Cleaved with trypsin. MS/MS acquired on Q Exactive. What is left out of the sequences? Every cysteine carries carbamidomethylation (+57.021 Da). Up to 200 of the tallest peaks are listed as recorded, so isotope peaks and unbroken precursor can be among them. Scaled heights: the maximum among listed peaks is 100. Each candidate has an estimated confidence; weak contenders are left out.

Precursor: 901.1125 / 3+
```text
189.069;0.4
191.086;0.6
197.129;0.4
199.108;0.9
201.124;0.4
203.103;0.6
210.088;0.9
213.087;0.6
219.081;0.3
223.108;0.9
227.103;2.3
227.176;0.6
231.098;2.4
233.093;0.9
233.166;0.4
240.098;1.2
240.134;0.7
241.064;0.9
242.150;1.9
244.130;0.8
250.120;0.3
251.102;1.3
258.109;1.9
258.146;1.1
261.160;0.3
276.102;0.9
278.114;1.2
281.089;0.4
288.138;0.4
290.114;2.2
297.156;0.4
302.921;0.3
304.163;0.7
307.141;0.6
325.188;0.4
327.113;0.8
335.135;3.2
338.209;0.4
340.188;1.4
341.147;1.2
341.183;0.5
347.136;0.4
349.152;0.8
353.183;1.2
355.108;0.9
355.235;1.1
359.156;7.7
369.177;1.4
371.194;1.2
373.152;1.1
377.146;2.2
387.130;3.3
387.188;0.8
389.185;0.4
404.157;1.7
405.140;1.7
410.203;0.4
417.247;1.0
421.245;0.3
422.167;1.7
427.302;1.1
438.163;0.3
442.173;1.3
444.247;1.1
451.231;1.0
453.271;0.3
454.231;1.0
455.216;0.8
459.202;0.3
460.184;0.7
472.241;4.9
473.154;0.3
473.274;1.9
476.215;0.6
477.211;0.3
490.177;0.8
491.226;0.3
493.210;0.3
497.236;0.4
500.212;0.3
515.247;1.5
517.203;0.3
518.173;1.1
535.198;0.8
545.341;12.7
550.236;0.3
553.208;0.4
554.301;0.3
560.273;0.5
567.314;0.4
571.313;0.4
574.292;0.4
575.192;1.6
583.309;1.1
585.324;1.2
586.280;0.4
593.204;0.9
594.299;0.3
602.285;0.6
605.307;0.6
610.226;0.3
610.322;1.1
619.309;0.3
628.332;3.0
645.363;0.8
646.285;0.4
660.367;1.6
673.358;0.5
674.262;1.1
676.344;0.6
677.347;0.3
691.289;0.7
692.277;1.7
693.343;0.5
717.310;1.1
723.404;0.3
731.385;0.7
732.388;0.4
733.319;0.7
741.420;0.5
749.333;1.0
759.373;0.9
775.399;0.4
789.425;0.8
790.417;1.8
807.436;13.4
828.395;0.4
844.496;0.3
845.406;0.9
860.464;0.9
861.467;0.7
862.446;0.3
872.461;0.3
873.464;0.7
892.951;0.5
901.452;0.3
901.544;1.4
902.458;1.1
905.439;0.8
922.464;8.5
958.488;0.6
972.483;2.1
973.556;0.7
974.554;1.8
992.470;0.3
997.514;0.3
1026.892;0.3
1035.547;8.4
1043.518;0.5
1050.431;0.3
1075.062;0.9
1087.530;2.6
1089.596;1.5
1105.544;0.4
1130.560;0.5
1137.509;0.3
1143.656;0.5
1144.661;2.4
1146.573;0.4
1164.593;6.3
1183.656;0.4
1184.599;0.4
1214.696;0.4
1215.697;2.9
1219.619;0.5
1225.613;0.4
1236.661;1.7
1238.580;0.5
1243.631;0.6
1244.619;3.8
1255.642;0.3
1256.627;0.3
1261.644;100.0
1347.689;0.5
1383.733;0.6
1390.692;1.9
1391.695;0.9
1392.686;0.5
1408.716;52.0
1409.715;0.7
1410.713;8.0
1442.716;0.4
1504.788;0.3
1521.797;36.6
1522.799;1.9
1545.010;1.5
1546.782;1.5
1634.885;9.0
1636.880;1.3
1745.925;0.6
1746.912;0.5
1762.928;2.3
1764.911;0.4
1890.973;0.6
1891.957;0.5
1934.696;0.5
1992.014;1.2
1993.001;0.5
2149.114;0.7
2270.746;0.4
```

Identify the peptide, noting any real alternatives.
* GNYSMGVTEQIIFPEIDFDKIER - confident, 99%

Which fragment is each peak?
y10	1261.644
y11	1408.716
y12	1521.797
y6	807.436
y4	545.341
y13	1634.885
y7	922.464
y8	1035.547
internal-TEQ	359.156
y9	1164.593
internal-TEQI	472.241
y10-NH3	1244.619
b3	335.135
internal-TE	231.098
internal-PE	227.103
y14	1762.928
internal-QI	242.150
internal-EQ	258.109
y12 iso1	1522.799
y11-H2O	1390.692
y6-NH3	790.417
b4	422.167
b7-NH3	692.277
b4-H2O	404.157
b4-NH3	405.140
y5	660.367
internal-PEI	340.188
internal-YS	251.102
internal-TEQ-H2O	341.147
internal-NY	278.114
internal-EQI	371.194
internal-EQ-H2O	240.098
internal-EQI-H2O	353.183
internal-PEIDFD	717.310
internal-GVT	258.146
internal-QII	355.235
y3	417.247
internal-YS-CO	223.108
y18^2	1075.062
internal-PE-CO	199.108
b6-NH3	593.204
internal-YS-H2O	233.093
internal-SMG	276.102
y11-H2O iso1	1391.695
y6-H2O	789.425
b5-H2O	535.198
y7-NH3	905.439
internal-PEID	455.216
internal-DK	244.130
internal-GVTE	387.188
y14-NH3^2	873.464
y18	2149.114
y11 iso1	1409.715
y2	304.163
b7-H2O	691.289
internal-GVT-H2O	240.134
internal-PEIDF	602.285
y10-H2O	1243.631
y14-NH3	1745.925
internal-II	227.176
internal-TE-H2O	213.087
internal-TE-CO	203.103
a3	307.141
internal-SM-CO	191.086
internal-MG	189.069
internal-VT	201.124
internal-MGV	288.138
y9-H2O	1146.573
internal-IF-CO	233.166
b5	553.208
internal-MGVT	389.185
internal-SM	219.081
y21-H2O^2	1256.627
internal-NY-CO	250.120
b6	610.226
internal-IF	261.160